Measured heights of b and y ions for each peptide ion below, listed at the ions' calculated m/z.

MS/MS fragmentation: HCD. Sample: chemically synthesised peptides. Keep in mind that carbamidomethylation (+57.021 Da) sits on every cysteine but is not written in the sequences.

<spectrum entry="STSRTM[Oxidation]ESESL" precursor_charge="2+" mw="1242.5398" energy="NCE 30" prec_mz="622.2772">
<Mz>132.102 189.087 219.134 340.655 348.177 405.177 432.220 435.209 448.693 513.214 533.268 556.730 680.303 809.346 896.378 1025.420 1055.467 1112.452</Mz>
<rel>30.0 9.0 100.0 3.0 4.0 5.0 9.0 4.0 14.0 18.0 4.0 19.0 17.0 36.0 28.0 89.0 3.0 21.0</rel>
<label>"y1" "b2" "y2" "b6++" "y3" "b7++" "b4" "y4" "b8++" "b9++" "b5" "b10++" "b6" "b7" "b8" "b9" "y9" "b10"</label>
</spectrum>

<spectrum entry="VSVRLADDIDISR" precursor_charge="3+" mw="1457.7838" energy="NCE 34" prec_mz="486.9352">
<Mz>175.119 187.108 262.151 302.177 375.235 428.730 442.277 490.262 587.315 603.346 626.398 636.849 680.365 718.373 741.425 833.400 856.452 904.437 1017.521 1084.563</Mz>
<rel>14.0 12.0 20.0 1.0 55.0 4.0 4.0 99.0 5.0 15.0 4.0 32.0 100.0 9.0 8.0 4.0 55.0 2.0 2.0 3.0</rel>
<label>"y1" "b2" "y2" "y5++" "y3" "b8++" "b4" "y4" "y10++" "y5" "b6" "y11++" "y12++" "y6" "b7" "y7" "b8" "y8" "y9" "b10"</label>
</spectrum>

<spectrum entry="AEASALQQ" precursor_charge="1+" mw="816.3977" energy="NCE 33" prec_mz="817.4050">
<Mz>147.076 201.087 272.124 275.135 359.156 388.219 430.193 543.277</Mz>
<rel>30.4 50.6 67.1 67.1 43.0 29.1 100.0 32.9</rel>
<label>"y1" "b2" "b3" "y2" "b4" "y3" "b5" "b6"</label>
</spectrum>